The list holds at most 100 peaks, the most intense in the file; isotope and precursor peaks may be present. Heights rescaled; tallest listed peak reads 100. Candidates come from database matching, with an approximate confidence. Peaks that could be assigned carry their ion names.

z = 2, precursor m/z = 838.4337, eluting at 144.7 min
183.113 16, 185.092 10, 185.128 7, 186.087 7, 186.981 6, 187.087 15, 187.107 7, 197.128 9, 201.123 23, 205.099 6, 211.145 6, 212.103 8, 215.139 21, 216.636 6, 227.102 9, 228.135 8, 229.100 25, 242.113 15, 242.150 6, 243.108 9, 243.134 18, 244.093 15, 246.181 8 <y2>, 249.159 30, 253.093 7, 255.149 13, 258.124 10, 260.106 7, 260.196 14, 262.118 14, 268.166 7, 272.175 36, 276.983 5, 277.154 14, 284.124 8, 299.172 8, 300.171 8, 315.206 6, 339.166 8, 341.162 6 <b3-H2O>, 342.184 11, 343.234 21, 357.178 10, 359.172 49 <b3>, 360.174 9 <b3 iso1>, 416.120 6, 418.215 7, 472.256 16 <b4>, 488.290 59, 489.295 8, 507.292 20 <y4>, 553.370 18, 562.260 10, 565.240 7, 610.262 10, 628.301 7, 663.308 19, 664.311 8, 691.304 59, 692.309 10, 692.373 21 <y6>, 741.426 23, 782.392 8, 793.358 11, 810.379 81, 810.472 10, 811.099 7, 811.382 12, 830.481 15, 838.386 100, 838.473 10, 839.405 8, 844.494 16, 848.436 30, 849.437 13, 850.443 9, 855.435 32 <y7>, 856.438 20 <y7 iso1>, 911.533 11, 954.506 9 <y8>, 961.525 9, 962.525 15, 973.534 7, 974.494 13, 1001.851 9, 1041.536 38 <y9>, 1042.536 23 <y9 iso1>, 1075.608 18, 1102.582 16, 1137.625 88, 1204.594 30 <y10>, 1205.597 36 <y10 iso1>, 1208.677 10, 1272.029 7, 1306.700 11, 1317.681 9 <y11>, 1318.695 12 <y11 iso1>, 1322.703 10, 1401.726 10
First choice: TAWLYSVYGQNFVK - probable
Theoretical neutral mass: 1674.8406 Da; Precursor mass error: +7.3 ppm; Backbone bonds with an ion: 8 of 13; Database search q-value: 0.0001; From protein: dTDP-4-dehydrorhamnose reductase (rfbD, Q8KFL9); Position in protein: 149-162; Organism: Chlorobaculum tepidum

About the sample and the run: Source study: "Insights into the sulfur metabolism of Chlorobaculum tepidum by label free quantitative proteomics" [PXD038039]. Biological source: Chlorobaculum tepidum TLS. Sample details: material: whole cell lysate; time: 20 hours post incubation. Peptides were produced with trypsin as the protease. Tandem mass spectra were obtained by HCD.